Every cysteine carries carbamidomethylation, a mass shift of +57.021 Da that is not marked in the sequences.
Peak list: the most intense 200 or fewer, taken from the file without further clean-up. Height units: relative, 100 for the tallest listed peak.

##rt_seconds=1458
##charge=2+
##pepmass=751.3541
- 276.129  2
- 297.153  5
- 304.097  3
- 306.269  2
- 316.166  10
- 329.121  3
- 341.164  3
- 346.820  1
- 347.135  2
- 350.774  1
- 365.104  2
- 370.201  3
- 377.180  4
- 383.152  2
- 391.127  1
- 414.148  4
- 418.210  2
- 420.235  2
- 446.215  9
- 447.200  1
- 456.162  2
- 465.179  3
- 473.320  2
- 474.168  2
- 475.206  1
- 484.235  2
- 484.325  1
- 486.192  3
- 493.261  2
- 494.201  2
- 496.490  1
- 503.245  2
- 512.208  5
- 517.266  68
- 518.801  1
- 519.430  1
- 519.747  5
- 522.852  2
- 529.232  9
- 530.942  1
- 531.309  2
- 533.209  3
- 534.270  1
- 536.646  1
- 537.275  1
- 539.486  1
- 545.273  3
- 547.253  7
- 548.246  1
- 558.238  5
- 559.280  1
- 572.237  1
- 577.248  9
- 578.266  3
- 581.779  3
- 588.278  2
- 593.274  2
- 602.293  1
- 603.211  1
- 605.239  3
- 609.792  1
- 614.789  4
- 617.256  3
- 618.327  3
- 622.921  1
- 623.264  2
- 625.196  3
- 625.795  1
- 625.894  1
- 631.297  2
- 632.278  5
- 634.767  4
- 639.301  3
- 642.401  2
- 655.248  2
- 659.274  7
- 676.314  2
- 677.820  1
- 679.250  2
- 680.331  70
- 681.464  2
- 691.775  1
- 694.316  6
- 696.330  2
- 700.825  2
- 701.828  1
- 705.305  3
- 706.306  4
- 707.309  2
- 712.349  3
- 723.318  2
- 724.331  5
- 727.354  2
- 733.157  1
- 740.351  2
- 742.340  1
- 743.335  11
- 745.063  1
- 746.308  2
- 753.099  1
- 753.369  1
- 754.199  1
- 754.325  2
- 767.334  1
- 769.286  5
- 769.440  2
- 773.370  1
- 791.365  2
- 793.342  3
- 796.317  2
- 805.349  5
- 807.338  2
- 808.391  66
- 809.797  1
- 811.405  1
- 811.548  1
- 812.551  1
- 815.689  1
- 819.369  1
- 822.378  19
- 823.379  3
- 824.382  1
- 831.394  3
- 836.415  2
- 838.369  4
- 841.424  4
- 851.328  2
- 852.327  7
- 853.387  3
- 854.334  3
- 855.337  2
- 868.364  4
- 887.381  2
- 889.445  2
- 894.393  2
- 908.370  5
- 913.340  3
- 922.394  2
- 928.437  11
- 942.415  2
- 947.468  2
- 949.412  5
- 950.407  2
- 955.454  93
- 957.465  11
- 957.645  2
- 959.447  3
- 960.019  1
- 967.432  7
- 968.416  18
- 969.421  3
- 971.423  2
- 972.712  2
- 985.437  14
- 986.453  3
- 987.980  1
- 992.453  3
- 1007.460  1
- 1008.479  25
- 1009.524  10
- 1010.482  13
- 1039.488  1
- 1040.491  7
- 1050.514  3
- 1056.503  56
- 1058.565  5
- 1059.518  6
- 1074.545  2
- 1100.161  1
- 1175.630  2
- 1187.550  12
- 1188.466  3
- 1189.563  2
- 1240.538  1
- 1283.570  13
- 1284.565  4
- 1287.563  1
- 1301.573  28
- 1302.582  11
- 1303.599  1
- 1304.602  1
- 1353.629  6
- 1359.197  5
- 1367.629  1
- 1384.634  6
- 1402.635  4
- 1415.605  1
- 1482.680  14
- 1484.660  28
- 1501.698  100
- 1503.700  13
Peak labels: 297.153: b_3-H2O, 347.135: internal TNM, 377.180: internal TFQ, 494.201: internal NMTF, 517.266: y_5, 519.747: y_9-H2O++, 529.232: b_5-H2O, 547.253: b_5, 676.314: b_6-H2O, 680.331: y_6, 694.316: b_6, 742.340: precursor-H2O++, 791.365: y_7-NH3, 805.349: b_7-NH3, 808.391: y_7, 822.378: b_7, 823.379: b_7 isotope, 824.382: b_7 2nd isotope, 955.454: y_8, 967.432: b_8-H2O, 968.416: b_8-NH3, 969.421: b_8-NH3 isotope, 985.437: b_8, 1039.488: y_9-NH3, 1056.503: y_9, 1187.550: y_10, 1240.538: b_11, 1283.570: y_11-H2O, 1284.565: y_11-H2O isotope, 1301.573: y_11, 1302.582: y_11 isotope, 1384.634: y_12-H2O, 1402.635: y_12, 1501.698: precursor
Leading candidate: VTNMTFQYPGTSR (confident)
Mods: none; Elemental formula: C65H100N18O21S; Error: -6.3 ppm; Bonds covered: 9 of 12; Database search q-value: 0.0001; Protein match: Elongation factor 3 (PDIGIT_LOCUS7130, A0A9W4UFS0); Protein positions: 687-699; Residues the ladder does not order: P9-T11, S12-R13

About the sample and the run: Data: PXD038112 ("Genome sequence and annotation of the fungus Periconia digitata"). The specimen is from Periconia digitata. Recorded for this sample: strain: Y3 (CNCM I-4278); material: mycelium. Digested with trypsin. Mass spectrometer: timsTOF Pro.